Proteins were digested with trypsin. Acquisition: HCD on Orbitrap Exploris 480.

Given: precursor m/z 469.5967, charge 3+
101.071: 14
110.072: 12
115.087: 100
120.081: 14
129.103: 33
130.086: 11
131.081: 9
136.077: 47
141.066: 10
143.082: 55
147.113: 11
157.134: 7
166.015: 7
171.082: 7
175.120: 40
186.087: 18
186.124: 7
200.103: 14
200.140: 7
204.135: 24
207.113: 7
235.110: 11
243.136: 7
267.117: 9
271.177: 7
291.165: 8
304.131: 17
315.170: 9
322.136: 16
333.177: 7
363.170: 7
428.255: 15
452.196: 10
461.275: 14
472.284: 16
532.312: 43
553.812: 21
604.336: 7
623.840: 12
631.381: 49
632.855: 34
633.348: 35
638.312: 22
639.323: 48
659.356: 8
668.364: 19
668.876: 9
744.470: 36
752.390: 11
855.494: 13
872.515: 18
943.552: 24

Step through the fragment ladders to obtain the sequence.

Precursor m/z 469.5967 at 3+ works out to 1405.768 Da neutral mass.

y series, reading in from the C-terminus, initial value water plus a proton (19.018):
y1 147.113: +128.095 = K
y2 204.135: +57.022 = G
y3 333.177: +129.042 = E
y4 461.275: +128.098 = K
y5 532.312: +71.037 = A
y6 631.381: +99.069 = V
y7 744.470: +113.089 = L/I
y8 872.515: +128.045 = Q
y9 943.552: +71.037 = A
Difference between MH+ and the last y ion: 463.22 = a gap (residues unknown)

b ladder (N-terminus first), start = proton (1.007):
b2 143.082: +142.075 = perhaps A + A
b3 200.103: +57.021 = G

b 200.103 plus y 943.552 differs from the neutral mass plus two protons by 264.13 = a gap that may be T + Y (this step gives no order)

From these steps alone: {142.075}G{264.13}AQLVAKEGK. I and L are not distinguished.

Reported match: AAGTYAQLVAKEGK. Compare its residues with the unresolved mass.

AA accounts for the 142.075 gap (calc. 142.074).
TY accounts for the 264.13 gap (calc. 264.111).
Its calculated mass is 1405.757 Da, and the precursor gives 1405.768.

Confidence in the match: confident
Peaks accounted for:
147.113: y1
204.135: y2
333.177: y3
461.275: y4
532.312: y5
631.381: y6
744.470: y7
872.515: y8
943.552: y9
472.284: y9(2+)
553.812: y10(2+)
604.336: y11(2+)
632.855: y12(2+)
668.364: y13(2+)
143.082: b2
200.103: b3
129.103: y1-H2O
130.086: y1-NH3
186.124: y2-H2O
315.170: y3-H2O
855.494: y8-NH3
428.255: y8-NH3(2+)
623.840: y12-H2O(2+)
659.356: y13-H2O(2+)
115.087: a2
200.140: internal AK
207.113: internal YA-CO
235.110: internal YA
363.170: internal YAQ
101.071: imm(Q)
136.077: imm(Y)